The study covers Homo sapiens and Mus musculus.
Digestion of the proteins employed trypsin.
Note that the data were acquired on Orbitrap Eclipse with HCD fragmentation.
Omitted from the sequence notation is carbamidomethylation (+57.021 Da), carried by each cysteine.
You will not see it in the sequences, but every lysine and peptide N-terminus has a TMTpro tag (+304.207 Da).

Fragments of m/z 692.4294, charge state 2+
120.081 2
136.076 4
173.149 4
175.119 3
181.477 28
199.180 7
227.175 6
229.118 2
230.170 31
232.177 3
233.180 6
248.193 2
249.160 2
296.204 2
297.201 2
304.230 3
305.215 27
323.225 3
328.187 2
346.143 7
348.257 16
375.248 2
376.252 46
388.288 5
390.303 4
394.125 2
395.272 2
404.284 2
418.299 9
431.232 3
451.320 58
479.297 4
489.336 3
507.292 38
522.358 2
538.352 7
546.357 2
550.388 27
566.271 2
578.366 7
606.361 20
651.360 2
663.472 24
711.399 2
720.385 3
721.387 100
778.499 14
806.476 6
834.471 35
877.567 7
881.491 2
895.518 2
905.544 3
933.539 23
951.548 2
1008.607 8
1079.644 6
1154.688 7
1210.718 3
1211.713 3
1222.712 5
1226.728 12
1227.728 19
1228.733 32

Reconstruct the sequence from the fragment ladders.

Since the precursor at m/z 692.4294 has charge 2+, its neutral mass is 1382.844 Da.

Here is the y series, read from the C-terminus and starting from water plus a proton (19.018):
y1 451.320: +432.302 = K(+304.21)
y2 550.388: +99.068 = V
y3 663.472: +113.084 = L/I
y4 778.499: +115.027 = D
y5 877.567: +99.068 = V
y6 1008.607: +131.040 = M
Gap from the last y ion to MH+: 375.24 = A with the terminal +304.21

b ladder as read from the N-terminus, with a proton (1.007) as the base:
b1 376.252: +375.245 = A with the terminal +304.21
b2 507.292: +131.040 = M
b3 606.361: +99.069 = V
b4 721.387: +115.026 = D
b5 834.471: +113.084 = L/I
b6 933.539: +99.068 = V
The gap from the last b ion to the whole peptide (MH+, less water) is 432.30, which corresponds to K(+304.21)

Spectrum assigned to AMVDIVK (calc. 1382.845 Da). The masses do not tell L from I, so that choice is not read from the ladders.

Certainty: almost certain, 99%
Annotation:
- 451.320: y1
- 550.388: y2
- 663.472: y3
- 778.499: y4
- 877.567: y5
- 1008.607: y6
- 376.252: b1
- 507.292: b2
- 606.361: b3
- 721.387: b4
- 834.471: b5
- 933.539: b6
- 348.257: a1
- 479.297: a2
- 578.366: a3
- 806.476: a5
- 905.544: a6
- 229.118: internal-DI
- 328.187: internal-VDI
- 346.143: internal-MVD
- 305.215: intact tag